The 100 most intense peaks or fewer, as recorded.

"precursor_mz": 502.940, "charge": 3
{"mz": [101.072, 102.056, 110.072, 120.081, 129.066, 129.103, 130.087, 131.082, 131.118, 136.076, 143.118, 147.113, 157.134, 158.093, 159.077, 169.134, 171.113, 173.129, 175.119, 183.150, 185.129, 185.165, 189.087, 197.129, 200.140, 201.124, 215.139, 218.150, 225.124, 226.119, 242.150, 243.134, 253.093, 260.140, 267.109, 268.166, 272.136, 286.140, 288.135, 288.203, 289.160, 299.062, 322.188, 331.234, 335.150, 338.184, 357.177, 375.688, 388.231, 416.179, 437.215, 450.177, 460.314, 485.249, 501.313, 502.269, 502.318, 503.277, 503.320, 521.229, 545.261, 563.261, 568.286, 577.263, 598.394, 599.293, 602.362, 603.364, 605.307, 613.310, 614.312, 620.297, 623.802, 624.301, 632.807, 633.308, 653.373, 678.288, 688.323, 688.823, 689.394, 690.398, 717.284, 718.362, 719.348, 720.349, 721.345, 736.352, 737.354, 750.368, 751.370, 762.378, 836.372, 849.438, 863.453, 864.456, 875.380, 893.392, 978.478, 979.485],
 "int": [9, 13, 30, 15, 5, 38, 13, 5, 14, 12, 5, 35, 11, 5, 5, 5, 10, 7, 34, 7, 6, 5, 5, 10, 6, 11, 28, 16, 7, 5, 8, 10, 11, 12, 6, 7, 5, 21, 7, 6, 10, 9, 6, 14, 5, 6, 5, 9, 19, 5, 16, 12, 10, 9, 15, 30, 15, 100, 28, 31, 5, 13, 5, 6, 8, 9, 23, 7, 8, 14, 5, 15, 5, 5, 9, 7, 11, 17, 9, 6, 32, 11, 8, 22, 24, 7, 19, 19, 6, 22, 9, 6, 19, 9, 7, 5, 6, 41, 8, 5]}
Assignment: AIHDPANVSTLVNR
Probability: 0.99
Modified residues: none; Chemical formula: C64H107N21O21; Theoretical neutral mass: 1505.7950 Da; Matched intensity: 21%; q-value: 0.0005; Protein match: (S)-3-amino-2-methylpropionate transaminase (LOC116302379, A0A6P8IL65); Location: 123-136; Observed mass: 1505.798 Da; Order not fixed by the main ion series: A1-I2, P5-A6
Ion assignments: 175.119 is y1; 689.394 is y6; 110.072 is Imm-H; 719.348 is b7; 602.362 is y5; 388.231 is y3; 437.215 is b4; 501.313 is y4; 690.398 is y6 13C; 157.134 is a2; 289.160 is y2; 605.307 is b6; 720.349 is b7 13C; 603.364 is y5 13C; 322.188 is b3; 185.129 is b2; 158.093 is y1-17; 272.136 is y2-17
Looks chimeric with: LGDTVWC(cam)R, 2+, precursor 503.74. Ions: 171.113 is b2; 286.140 is b3; 335.150 is y2; 521.229 is y3; 620.297 is y4; 721.345 is y5; 836.372 is y6; 893.392 is y7

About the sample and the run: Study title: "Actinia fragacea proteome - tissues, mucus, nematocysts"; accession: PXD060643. The specimen is from Actinia fragacea. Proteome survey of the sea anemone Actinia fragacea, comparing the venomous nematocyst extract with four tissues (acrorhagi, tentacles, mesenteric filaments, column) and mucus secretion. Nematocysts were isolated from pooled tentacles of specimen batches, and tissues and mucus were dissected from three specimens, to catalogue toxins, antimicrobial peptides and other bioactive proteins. Conditions of this sample: extract: SDT buffer protein extract, trypsin digest. The protease used was trypsin. Setup: Q Exactive HF, HCD.